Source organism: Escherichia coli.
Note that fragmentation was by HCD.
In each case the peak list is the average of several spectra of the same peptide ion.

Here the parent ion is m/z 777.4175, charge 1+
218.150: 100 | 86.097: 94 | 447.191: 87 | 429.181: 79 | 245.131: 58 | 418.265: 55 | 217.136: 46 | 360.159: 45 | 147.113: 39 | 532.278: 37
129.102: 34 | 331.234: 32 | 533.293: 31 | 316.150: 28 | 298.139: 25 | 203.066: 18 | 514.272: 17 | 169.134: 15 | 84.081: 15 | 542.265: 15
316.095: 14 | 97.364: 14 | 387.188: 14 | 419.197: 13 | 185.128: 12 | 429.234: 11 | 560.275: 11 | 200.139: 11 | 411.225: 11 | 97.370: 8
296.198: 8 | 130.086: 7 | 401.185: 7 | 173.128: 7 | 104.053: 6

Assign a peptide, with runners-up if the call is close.
LMDSIAK
Probability: 0.99

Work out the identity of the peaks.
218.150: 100 y(2) | 86.097: 94 Imm-L/I | 447.191: 87 b(4) | 429.181: 79 b(4)-H2O | 245.131: 58 b(2) | 418.265: 55 y(4) | 217.136: 46 a(2) | 360.159: 45 b(3) | 147.113: 39 y(1) | 532.278: 37 a(5)
129.102: 34 y(1)-H2O | 331.234: 32 y(3) | 533.293: 31 y(5) | 316.150: 28 int(DSI) | 298.139: 25 int(DSI-H2O) | 203.066: 18 int(DS) | 514.272: 17 n/a | 169.134: 15 n/a | 84.081: 15 Imm-K-NH3 | 542.265: 15 b(5)-H2O
316.095: 14 n/a | 97.364: 14 n/a | 387.188: 14 int(DSIA) | 419.197: 13 a(4) | 185.128: 12 int(IA) | 429.234: 11 n/a | 560.275: 11 b(5) | 200.139: 11 y(2)-H2O | 411.225: 11 n/a | 97.370: 8 n/a
296.198: 8 n/a | 130.086: 7 n/a | 401.185: 7 n/a | 173.128: 7 n/a | 104.053: 6 Imm-M